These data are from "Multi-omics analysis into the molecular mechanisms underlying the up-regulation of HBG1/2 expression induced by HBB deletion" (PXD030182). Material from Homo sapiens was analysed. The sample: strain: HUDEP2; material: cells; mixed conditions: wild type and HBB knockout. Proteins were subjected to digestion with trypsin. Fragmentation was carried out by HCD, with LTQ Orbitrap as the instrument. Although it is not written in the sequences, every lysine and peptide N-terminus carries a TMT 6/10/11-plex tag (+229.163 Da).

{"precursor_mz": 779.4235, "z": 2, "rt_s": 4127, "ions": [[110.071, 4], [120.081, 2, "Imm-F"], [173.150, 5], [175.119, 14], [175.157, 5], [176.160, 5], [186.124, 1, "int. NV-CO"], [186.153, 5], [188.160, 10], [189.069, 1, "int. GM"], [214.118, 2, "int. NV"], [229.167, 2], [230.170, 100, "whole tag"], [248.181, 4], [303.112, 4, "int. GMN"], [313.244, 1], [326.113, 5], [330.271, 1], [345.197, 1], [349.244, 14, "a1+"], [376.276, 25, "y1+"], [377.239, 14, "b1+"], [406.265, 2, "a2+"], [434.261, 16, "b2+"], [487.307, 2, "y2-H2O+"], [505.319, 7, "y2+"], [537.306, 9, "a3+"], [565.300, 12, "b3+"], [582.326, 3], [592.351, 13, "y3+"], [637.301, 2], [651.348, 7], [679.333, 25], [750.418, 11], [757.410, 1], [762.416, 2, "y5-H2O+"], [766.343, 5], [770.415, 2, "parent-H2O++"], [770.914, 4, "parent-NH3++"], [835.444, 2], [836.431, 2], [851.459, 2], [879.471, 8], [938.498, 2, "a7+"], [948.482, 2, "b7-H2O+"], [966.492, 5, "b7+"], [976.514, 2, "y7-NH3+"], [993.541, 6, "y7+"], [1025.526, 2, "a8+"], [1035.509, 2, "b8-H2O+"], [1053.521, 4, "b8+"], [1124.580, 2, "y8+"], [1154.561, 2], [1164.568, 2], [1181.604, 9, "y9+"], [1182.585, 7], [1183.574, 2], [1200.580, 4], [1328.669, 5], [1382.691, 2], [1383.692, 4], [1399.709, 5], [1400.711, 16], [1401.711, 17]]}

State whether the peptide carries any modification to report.
No modifications to list.

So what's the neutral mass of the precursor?
Result 1556.832 Da; calc: (m/z − 1.00728) × 2.

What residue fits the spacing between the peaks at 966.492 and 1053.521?
The gap comes to 87.029. The residue that fits is serine (S), residue mass 87.032.

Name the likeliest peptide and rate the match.
FGMNVTSSEK
Match probability: 0.99

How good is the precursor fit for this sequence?
The expected m/z is 779.4210, making the error +3.2 ppm.

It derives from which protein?
Phosphatidylinositol-3,5-bisphosphate 3-phosphatase MTMR14 (MTMR14, Q8NCE2), residues 223 to 232.

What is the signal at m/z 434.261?
The ion b2+ accounts for m/z 434.261: the first 2 residues (FG), charge 1+.

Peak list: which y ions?
y1, y2, y3, y7, y8 and y9.